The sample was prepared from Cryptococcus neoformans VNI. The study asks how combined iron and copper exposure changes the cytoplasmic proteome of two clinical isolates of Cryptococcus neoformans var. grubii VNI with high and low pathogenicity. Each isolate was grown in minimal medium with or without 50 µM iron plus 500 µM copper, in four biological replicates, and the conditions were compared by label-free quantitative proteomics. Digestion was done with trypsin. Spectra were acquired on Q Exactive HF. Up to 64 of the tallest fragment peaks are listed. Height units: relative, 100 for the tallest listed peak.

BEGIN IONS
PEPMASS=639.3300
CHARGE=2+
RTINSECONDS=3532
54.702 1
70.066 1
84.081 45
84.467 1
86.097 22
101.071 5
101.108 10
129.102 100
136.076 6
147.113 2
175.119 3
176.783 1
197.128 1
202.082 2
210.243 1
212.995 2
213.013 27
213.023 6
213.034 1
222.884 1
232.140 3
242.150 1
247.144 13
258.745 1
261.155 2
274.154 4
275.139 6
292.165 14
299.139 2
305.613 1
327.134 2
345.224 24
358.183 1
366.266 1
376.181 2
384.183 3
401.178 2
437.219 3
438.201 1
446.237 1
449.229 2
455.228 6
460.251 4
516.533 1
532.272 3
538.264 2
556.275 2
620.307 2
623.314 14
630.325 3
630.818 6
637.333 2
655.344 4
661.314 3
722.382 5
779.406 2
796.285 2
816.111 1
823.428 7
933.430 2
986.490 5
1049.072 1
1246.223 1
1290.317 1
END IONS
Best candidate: KYYTVYDLGR
Confidence in the match: secure, 99%
Mods: none
Intensity explained: 50%
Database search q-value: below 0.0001
Protein: Saccharopepsin (CNAG_00581, J9VH59)
Residues: 420-429
Precursor neutral mass: 1276.645 Da
Order not shown by the fragments: K1-Y2
Fragment annotation:
84.081  imm(K-NH3)
86.097  imm(L/I)
101.108  a1
136.076  imm(Y)
175.119  y1
232.140  y2
274.154  b2-H2O
275.139  b2-NH3
292.165  b2
345.224  y3
437.219  b3-H2O
438.201  b3-NH3
455.228  b3
460.251  y4
538.264  b4-H2O
556.275  b4
623.314  y5
630.325  prec-H2O++
630.818  prec-NH3++
637.333  b5-H2O
655.344  b5
722.382  y6
823.428  y7
933.430  b7
986.490  y8
Further peaks fit a co-eluting peptide: NSRPNQSLLQIEGVDNK (3+, m/z 638.00): y1 147.113, b2 202.082, y2 261.155, b3 358.183, y3 376.181, y5 532.272, y6 661.314